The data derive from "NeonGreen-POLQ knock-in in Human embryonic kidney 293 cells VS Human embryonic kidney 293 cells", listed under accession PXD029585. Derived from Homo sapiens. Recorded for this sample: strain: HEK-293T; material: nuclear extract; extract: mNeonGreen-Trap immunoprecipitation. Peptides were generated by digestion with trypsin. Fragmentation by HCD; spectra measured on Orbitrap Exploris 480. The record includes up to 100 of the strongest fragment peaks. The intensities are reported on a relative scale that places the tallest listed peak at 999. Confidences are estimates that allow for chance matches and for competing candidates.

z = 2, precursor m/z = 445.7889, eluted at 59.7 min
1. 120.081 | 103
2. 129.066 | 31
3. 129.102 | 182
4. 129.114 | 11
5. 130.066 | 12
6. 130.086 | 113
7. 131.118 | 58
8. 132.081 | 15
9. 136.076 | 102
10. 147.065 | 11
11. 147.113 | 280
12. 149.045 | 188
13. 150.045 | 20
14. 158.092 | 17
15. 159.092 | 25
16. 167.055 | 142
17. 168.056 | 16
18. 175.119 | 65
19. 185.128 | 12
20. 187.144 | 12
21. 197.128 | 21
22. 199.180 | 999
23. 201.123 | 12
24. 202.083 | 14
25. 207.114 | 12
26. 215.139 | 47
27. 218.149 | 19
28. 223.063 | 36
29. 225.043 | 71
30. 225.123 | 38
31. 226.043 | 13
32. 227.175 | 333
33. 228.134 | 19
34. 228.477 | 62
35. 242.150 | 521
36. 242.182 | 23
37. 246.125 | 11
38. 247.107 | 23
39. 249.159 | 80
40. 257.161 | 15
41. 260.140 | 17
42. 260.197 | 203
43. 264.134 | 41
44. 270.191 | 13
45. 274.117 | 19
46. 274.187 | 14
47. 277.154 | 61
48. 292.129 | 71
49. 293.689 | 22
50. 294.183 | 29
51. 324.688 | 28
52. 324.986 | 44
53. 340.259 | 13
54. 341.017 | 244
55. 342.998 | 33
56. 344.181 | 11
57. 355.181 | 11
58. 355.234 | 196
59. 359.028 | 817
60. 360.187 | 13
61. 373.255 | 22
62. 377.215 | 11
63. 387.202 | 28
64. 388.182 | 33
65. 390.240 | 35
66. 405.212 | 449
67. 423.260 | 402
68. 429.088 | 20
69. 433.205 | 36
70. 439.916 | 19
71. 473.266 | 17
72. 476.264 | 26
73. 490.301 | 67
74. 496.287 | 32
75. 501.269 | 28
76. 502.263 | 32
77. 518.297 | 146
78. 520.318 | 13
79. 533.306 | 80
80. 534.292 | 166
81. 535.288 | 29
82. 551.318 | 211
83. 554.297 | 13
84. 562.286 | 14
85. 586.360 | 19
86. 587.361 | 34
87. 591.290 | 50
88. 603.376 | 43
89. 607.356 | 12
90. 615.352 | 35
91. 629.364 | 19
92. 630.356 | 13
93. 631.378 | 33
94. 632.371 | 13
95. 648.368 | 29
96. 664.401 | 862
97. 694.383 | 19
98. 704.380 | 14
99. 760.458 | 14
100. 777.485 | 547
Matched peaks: 129.102 -> y(1)-H2O, 130.086 -> y(1)-NH3, 136.076 -> imm Y, 147.113 -> y(1), 199.180 -> a(2), 227.175 -> b(2), 242.150 -> LQ internal, 249.159 -> YL-CO internal, 260.197 -> y(2), 264.134 -> QY-CO internal, 277.154 -> YL internal, 292.129 -> QY internal, 340.259 -> b(3), 355.234 -> LLQ internal, 405.212 -> LQY internal, 423.260 -> y(3), 518.297 -> LLQY internal, 533.306 -> y(4)-H2O, 534.292 -> y(4)-NH3, 551.318 -> y(4), 631.378 -> b(5), 664.401 -> y(5), 760.458 -> y(6)-NH3, 777.485 -> y(6)
Top candidate: ILLQYLK [50%] or LLLQYLK [50%]
I/L variants: identical fragment masses.
Precursor neutral mass: 889.563 Da